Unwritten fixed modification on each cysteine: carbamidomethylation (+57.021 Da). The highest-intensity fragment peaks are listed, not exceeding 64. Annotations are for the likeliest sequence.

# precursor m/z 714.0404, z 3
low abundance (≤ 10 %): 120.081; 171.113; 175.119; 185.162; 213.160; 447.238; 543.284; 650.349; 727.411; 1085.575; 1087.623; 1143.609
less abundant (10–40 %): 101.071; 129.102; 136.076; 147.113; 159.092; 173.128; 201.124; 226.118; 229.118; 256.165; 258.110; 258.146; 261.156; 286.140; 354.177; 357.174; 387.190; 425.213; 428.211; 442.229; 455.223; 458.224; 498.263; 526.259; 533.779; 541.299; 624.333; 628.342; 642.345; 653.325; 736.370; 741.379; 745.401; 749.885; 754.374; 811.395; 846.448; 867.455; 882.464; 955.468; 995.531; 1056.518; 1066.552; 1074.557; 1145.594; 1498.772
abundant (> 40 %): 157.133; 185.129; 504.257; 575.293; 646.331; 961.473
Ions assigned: 101.071 -> Imm-Q; 129.102 -> y1-H2O; 147.113 -> y1; 157.133 -> a2; 159.092 -> Imm-W; 171.113 -> int VA; 173.128 -> int VT-CO; 185.129 -> b2; 201.124 -> int VT; 226.118 -> int PQ; 229.118 -> int EV; 256.165 -> b3; 258.110 -> int AGE; 261.156 -> y2; 286.140 -> int GEV; 354.177 -> int PQQ; 357.174 -> int AGEV; 387.190 -> int GEVT; 425.213 -> int PQQA; 428.211 -> int QALD; 442.229 -> b5; 447.238 -> y3; 455.223 -> int TPQQ; 504.257 -> y4; 541.299 -> b6; 575.293 -> y5; 624.333 -> b7-H2O; 642.345 -> b7; 646.331 -> y6; 653.325 -> int PQQALD; 741.379 -> y14-NH3++; 745.401 -> y7; 749.885 -> y14++; 846.448 -> y8; 867.455 -> b9; 961.473 -> y9; 1066.552 -> b11; 1074.557 -> y10; 1145.594 -> y11; 1498.772 -> y14
Suggested sequence: ALAGEVTPQQALDTVAAGWNK (secure)
Formula: C94H150N26O31; Monoisotopic mass: 2139.0960 Da; Backbone bonds with an ion: 17 of 20

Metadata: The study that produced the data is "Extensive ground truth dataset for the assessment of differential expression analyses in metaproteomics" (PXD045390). The sample was digested using trypsin. Spectra were acquired by HCD fragmentation; the instrument was Orbitrap Exploris 480.